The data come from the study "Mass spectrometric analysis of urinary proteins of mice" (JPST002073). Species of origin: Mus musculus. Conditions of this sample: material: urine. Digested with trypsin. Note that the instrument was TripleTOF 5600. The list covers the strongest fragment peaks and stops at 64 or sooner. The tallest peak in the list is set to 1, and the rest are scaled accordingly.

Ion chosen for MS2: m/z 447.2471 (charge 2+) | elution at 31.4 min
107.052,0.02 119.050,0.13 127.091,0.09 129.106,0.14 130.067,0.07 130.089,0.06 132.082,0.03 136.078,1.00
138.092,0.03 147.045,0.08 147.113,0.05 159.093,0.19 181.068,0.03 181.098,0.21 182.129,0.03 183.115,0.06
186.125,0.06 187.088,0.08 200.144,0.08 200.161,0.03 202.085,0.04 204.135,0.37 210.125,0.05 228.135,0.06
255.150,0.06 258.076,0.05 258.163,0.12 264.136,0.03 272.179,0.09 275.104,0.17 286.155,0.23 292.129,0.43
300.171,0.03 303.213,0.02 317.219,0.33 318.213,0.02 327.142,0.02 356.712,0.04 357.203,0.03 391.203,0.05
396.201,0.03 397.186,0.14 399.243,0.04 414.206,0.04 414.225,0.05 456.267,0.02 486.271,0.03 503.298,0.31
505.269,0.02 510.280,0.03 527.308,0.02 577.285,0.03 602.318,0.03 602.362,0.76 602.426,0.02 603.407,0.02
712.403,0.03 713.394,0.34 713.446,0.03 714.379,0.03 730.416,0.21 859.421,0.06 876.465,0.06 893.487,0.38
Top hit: YQVWLGK
Posterior probability: 0.99
Elemental formula: C44H64N10O10 | Theoretical neutral mass: 892.4807 Da | Error: -1.2 ppm | Share of listed intensity explained: 69% | Bond coverage: 6 of 6
Peak identities: 130.089 = y_1-NH3; 136.078 = imm Y; 147.113 = y_1; 159.093 = imm W; 186.125 = y_2-H2O; 204.135 = y_2; 228.135 = internal QV; 264.136 = a_2; 275.104 = b_2-NH3; 286.155 = internal VW; 292.129 = b_2; 300.171 = internal WL; 317.219 = y_3; 357.203 = y_6-NH3++; 391.203 = b_3; 486.271 = y_4-NH3; 503.298 = y_4; 577.285 = b_4; 602.362 = y_5; 713.394 = y_6-NH3; 730.416 = y_6; 893.487 = prec